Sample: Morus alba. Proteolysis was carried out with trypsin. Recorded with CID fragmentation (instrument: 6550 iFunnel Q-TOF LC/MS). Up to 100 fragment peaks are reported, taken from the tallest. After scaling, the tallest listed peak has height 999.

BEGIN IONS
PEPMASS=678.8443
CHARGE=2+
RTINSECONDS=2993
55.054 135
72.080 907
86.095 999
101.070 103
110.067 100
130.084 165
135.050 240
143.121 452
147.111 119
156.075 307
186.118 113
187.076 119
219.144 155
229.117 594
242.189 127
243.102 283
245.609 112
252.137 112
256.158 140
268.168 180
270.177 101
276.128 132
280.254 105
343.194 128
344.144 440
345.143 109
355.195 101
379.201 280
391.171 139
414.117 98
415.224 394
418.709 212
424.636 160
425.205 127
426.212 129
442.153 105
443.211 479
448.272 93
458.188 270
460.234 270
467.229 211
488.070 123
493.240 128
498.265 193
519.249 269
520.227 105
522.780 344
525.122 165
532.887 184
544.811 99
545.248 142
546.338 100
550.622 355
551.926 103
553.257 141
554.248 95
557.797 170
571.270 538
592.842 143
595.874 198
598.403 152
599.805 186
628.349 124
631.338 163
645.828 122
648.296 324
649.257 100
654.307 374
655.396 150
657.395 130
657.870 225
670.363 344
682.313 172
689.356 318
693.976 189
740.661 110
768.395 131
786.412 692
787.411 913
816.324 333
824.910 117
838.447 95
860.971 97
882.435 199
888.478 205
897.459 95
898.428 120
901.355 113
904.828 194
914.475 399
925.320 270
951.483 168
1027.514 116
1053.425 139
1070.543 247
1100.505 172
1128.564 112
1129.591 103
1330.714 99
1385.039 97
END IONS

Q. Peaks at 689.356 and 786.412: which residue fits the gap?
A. The separation is 97.056, consistent with proline (P) at residue mass 97.053.

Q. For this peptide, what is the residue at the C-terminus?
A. H (histidine).

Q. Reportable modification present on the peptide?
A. No, there is none to report.

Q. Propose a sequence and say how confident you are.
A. LDDVQPGIYSIH
Posterior probability: 99%
Alternative assignments: none

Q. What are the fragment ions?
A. 72.080 is immonium V, 86.095 is immonium L/I, 101.070 is immonium Q, 156.075 is y1, 229.117 is b2, 344.144 is b3, 425.205 is b4-18, 443.211 is b4, 458.188 is internal DDVQ, 498.265 is y9-18^2, 519.249 is y4, 553.257 is b5-18, 554.248 is b5-17, 571.270 is b5, 631.338 is internal PGIYSI, 689.356 is y6, 768.395 is y7-18, 786.412 is y7, 914.475 is y8, 1128.564 is y10

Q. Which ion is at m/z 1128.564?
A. m/z 1128.564 is labelled y10, which refers to the last 10 residues (DVQPGIYSIH), charge 1+.